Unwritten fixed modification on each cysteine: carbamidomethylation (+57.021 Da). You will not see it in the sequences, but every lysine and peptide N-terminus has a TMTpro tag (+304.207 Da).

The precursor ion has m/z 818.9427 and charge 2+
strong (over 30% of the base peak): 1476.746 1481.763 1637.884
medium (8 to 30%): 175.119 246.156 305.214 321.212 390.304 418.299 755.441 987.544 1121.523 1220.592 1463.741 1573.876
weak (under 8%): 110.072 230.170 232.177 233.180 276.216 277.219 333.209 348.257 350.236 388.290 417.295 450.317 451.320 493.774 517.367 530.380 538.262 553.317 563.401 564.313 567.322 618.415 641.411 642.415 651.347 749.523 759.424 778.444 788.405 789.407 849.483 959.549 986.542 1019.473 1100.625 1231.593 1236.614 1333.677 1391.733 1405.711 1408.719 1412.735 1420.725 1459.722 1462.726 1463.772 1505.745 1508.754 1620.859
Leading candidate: IVTCAHLYEAR, probability 0.99
Mods: only the fixed ones | Formula: C66[13C]7H118N18[15N]2O20S | Calculated mass: 1635.8728 Da | Mass error: -1.2 ppm | Bond coverage: 9 of 10 | Protein: Integrin alpha-7 isoform X1 (ITGA7, A0A9F2R4H5) | Residues: 125-135 | Organism: Python bivittatus | Neutral mass: 1635.871 Da | Order taken from the database: Y8-E9
Ion assignments: 110.072 [immonium H]; 175.119 [y1]; 246.156 [y2]; 305.214 [intact tag]; 390.304 [a1]; 418.299 [b1]; 493.774 [b6^2+]; 517.367 [b2]; 538.262 [y4]; 618.415 [b3]; 651.347 [y5]; 778.444 [b4]; 788.405 [y6]; 849.483 [b5]; 986.542 [b6]; 1019.473 [y8]; 1391.733 [b9]

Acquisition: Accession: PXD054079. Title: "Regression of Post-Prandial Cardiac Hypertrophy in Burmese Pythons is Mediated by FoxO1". The sample was taken from Python bivittatus. The sample: material: heart ventricle tissue; mixed: pooled feeding timepoints (TMT multiplex). Protein cleavage by trypsin. Note that the instrument was Q Exactive HF-X. Where isotope peaks gave a fragment's charge, it was converted to its singly charged m/z.